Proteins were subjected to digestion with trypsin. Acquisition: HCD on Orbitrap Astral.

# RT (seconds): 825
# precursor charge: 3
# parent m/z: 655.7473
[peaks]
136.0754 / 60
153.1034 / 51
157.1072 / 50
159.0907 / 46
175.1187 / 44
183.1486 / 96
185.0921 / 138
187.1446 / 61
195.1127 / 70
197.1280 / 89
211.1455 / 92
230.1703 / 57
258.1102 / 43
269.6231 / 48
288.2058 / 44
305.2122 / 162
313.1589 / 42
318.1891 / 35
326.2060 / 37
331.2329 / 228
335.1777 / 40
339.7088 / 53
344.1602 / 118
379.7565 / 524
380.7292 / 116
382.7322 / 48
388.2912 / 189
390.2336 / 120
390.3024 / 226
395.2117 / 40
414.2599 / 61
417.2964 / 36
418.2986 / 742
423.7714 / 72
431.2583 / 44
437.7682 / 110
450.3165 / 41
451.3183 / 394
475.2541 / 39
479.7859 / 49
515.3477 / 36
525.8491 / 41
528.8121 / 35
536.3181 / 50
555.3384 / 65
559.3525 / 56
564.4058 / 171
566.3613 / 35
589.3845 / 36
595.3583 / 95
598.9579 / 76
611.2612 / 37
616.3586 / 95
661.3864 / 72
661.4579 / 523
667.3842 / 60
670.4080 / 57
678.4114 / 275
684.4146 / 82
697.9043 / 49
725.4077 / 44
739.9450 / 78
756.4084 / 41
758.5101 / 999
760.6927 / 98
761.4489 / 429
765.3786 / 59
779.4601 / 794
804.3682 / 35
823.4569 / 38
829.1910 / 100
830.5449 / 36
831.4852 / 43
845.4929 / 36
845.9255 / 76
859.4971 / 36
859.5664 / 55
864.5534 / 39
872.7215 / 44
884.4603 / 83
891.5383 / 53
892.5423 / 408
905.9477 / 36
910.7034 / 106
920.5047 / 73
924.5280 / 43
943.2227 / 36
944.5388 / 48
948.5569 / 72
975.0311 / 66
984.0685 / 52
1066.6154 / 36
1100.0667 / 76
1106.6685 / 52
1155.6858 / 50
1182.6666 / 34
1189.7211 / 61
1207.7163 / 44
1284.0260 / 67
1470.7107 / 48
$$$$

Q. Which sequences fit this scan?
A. (+304.21)-LPYTIITTPPLK(+304.21)
Certainty: 99%
Other candidates: n/a

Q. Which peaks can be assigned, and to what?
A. 136.0754 [imm(Y)], 183.1486 [internal-PL-CO], 195.1127 [internal-PP], 211.1455 [internal-PL], 305.2122 [tag ion], 331.2329 [y3^2], 379.7565 [y4^2], 390.3024 [a1], 418.2986 [b1], 451.3183 [y1], 475.2541 [internal-PYTI], 515.3477 [b2], 564.4058 [y2], 661.4579 [y3], 678.4114 [b3], 758.5101 [y4], 761.4489 [b4-H2O], 779.4601 [b4], 859.5664 [y5], 864.5534 [a5], 892.5423 [b5], 1106.6685 [b7], 1189.7211 [b8-H2O], 1207.7163 [b8]

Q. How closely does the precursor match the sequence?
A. From the calculated m/z, 655.7475, an error of -0.3 ppm follows.

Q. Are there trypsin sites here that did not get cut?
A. The peptide contains none.

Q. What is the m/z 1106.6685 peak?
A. m/z 1106.6685: b7, the first 7 residues (LPYTIIT), charge 1+.